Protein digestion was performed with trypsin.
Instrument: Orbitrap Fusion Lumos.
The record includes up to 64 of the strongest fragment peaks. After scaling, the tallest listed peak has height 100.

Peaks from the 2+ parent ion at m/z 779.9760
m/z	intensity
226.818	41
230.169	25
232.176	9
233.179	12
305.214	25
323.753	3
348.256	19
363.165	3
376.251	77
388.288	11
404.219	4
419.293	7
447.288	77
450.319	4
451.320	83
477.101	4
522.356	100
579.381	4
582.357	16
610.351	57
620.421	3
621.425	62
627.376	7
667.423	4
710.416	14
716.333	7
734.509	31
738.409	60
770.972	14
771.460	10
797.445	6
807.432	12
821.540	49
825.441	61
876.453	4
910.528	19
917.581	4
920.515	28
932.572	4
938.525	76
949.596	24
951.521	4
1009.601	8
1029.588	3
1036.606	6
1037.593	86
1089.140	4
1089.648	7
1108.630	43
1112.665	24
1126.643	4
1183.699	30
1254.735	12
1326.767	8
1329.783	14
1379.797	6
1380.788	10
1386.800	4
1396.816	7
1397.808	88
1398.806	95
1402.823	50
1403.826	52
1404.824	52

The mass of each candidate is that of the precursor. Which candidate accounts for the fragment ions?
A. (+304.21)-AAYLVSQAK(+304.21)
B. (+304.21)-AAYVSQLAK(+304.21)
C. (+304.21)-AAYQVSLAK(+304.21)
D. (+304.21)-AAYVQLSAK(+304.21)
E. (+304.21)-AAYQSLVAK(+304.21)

Answer: E

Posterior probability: 0.99
Fragment ions:
m/z 305.214: whole tag
m/z 348.256: a1+
m/z 363.165: internal-AYQ
m/z 376.251: b1+
m/z 419.293: a2+
m/z 447.288: b2+
m/z 451.320: y1+
m/z 522.356: y2+
m/z 582.357: a3+
m/z 610.351: b3+
m/z 621.425: y3+
m/z 710.416: a4+
m/z 734.509: y4+
m/z 738.409: b4+
m/z 770.972: p-H2O++
m/z 771.460: p-NH3++
m/z 797.445: a5+
m/z 807.432: b5-H2O+
m/z 821.540: y5+
m/z 825.441: b5+
m/z 910.528: a6+
m/z 920.515: b6-H2O+
m/z 932.572: y6-NH3+
m/z 938.525: b6+
m/z 949.596: y6+
m/z 1009.601: a7+
m/z 1037.593: b7+
m/z 1108.630: b8+
m/z 1112.665: y7+
m/z 1183.699: y8+